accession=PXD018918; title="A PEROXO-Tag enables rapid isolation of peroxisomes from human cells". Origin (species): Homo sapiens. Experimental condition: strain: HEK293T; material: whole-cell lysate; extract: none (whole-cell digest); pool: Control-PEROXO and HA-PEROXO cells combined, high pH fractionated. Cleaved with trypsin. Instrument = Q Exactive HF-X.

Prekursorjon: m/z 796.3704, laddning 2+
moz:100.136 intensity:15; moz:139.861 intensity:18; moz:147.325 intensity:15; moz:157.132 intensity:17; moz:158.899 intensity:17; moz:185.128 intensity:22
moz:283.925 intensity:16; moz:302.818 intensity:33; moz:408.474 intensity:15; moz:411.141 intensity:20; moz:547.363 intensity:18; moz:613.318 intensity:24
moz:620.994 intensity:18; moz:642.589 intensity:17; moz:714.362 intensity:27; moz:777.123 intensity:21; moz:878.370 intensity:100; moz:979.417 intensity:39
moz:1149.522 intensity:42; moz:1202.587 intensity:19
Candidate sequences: {"ALEEGLTPQEIC[+45.9877]DK": 0.90}
Elemental formula: C66H110N16O25S2 | From protein: Methionine--tRNA ligase, cytoplasmic (MARS1, P56192) | Observed mass: 1590.726 Da
Annotated peaks: 157.132: a2, 185.128: b2, 613.318: b6, 714.362: b7, 878.370: y7, 979.417: y8, 1149.522: y10